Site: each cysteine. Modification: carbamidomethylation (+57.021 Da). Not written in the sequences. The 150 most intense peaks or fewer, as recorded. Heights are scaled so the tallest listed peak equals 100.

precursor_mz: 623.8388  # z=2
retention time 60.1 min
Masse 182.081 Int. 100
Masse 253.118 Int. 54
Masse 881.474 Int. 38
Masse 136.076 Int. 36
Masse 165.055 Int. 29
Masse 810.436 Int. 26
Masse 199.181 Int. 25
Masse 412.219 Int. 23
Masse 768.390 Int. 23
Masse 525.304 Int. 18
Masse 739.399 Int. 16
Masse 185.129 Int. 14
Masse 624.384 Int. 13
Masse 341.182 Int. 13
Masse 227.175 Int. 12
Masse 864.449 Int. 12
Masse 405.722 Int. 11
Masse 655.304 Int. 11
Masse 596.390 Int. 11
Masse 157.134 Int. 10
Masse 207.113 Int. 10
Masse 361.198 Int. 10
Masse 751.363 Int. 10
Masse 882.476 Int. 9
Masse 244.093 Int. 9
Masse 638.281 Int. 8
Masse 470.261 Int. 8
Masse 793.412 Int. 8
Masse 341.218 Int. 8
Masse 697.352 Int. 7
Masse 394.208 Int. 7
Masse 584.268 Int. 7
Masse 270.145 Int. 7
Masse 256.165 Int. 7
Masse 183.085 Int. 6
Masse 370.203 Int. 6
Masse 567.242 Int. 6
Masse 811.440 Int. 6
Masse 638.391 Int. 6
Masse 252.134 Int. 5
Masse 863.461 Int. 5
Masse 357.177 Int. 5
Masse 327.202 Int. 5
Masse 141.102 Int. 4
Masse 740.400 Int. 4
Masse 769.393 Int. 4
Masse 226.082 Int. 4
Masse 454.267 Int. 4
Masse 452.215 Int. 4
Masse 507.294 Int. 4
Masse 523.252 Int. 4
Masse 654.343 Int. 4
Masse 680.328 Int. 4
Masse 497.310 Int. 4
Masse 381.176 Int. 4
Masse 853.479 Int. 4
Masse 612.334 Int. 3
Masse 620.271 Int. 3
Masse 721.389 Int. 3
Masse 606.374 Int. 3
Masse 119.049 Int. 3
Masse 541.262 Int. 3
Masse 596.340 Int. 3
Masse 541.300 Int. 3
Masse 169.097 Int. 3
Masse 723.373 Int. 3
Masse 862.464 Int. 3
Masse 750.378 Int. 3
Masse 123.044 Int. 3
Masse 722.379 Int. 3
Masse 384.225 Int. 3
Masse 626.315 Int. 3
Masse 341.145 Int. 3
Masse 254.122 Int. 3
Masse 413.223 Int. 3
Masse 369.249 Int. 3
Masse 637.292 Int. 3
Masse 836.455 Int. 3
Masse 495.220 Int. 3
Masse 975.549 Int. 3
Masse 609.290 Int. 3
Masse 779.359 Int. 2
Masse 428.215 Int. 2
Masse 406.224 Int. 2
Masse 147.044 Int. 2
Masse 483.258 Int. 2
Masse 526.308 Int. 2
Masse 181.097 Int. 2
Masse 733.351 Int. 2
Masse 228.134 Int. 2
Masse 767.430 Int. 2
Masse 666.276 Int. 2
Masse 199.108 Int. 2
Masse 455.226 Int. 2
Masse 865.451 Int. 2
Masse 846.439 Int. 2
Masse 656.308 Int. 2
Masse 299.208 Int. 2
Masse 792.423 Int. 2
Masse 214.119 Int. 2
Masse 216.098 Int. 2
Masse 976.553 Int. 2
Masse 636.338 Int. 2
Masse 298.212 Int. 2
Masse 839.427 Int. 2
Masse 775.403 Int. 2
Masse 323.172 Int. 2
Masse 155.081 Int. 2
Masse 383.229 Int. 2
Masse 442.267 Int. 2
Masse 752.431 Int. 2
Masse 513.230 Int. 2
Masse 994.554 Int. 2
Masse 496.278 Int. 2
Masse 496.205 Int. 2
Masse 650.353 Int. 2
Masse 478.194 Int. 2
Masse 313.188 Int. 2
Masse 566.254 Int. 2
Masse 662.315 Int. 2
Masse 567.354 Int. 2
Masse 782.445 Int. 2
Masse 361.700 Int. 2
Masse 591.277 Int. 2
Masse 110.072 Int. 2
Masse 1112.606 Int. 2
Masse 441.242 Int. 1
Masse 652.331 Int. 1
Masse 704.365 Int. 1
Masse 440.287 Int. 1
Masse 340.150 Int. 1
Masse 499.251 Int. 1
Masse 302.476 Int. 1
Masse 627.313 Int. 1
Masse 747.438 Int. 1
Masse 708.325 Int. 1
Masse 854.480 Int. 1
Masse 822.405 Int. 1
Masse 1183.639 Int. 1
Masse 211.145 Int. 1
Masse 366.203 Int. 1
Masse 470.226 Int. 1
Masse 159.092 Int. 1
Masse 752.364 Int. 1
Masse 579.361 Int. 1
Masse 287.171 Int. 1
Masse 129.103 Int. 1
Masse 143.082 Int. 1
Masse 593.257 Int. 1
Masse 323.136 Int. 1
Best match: LQAGEIVEM(+15.99)IK (0.40); or other (0.60)
Precursor neutral mass: 1245.663 Da
Fragment annotation:
129.103 y1-H2O
313.188 b3
366.203 y6-NH3++
370.203 b4
499.251 b5
612.334 b6

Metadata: The sample derives from Homo sapiens. Epidermis and dermis were separated with EDTA and homogenised in 8 M urea, digested with trypsin SMART beads, reduced, alkylated, extracted with ethyl acetate and desalted on R3 resin; CSH C18 nanoLC, Q Exactive HF, data-dependent acquisition. The proteins had been digested by trypsin.